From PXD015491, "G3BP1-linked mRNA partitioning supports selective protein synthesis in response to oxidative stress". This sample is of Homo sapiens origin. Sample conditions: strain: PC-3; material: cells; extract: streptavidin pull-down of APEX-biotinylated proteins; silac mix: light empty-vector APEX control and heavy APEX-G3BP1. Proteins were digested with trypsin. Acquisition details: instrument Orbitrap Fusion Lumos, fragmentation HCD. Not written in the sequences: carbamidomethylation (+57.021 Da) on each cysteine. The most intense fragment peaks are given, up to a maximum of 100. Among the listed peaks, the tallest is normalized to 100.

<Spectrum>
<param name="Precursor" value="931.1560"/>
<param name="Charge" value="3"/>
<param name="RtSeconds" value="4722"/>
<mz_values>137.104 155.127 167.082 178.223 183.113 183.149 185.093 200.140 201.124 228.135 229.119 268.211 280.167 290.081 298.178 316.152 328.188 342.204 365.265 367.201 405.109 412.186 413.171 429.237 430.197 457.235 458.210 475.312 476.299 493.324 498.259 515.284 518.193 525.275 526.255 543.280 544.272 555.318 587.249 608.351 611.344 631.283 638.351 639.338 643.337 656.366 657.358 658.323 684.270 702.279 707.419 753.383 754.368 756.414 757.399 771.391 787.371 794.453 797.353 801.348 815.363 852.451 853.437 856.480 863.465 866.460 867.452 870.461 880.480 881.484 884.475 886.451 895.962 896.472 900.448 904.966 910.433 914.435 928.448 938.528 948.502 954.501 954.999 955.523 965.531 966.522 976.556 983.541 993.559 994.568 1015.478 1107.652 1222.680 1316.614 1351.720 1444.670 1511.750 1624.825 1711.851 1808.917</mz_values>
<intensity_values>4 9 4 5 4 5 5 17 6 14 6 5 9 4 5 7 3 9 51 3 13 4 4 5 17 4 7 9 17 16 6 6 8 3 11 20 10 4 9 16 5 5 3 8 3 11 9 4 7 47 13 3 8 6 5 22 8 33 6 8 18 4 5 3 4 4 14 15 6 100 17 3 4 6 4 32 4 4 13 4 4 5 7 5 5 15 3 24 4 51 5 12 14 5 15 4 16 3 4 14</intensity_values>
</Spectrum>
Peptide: NLSDLIDLVPSLCEDLLSSVDQPLK(+8)
Estimated probability: 99%
Not ruled out: n/a
Chemical formula: C115[13C]6H203N27[15N]2O43S
Precursor error: +0.3 ppm
Matched intensity: 79%
Bond coverage: 21 of 24
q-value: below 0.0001
Source protein: F-actin-capping protein subunit beta (CAPZB, P47756)
Species: Homo sapiens
Explained peaks:
- 881.484: y8
- 994.568: y9
- 365.265: y3
- 702.279: PSLCED internal
- 794.453: y7
- 904.966: y16++
- 983.541: b9
- 771.391: b7
- 543.280: b5
- 476.299: y4-NH3
- 884.475: b8
- 200.140: a2
- 430.197: b4
- 608.351: y5
- 1511.750: y13
- 493.324: y4
- 966.522: b9-NH3
- 1351.720: y12
- 867.452: b8-NH3
- 1222.680: y11
- 1808.917: y16
- 228.135: b2
- 707.419: y6
- 405.109: CED internal
- 1107.652: y10
- 656.366: b6
- 526.255: b5-NH3
- 587.249: PSLCE internal
- 155.127: y1
- 342.204: DLI internal
- 475.312: y4-H2O
- 280.167: PSL-H2O internal
- 754.368: b7-NH3
- 639.338: b6-NH3
- 518.193: LCED internal
- 316.152: LSD internal
- 954.999: y17++ isotope
- 458.210: PSLC internal
- 229.119: DL internal
- 515.284: a5
- 201.124: LS internal
- 185.093: PS internal
- 429.237: LSDL internal
- 965.531: b9-H2O
- 954.501: y17++
- 298.178: PSL internal
- 268.211: y2
- 866.460: b8-H2O
- 167.082: PS-H2O internal
- 290.081: CE internal
- 413.171: b4-NH3
- 412.186: b4-H2O
- 895.962: y16-H2O++
- 183.113: LS-H2O internal
- 863.465: y8-H2O
- 976.556: y9-H2O
- 856.480: a8
- 1624.825: y14
- 753.383: b7-H2O
- 328.188: DLV internal
- 638.351: b6-H2O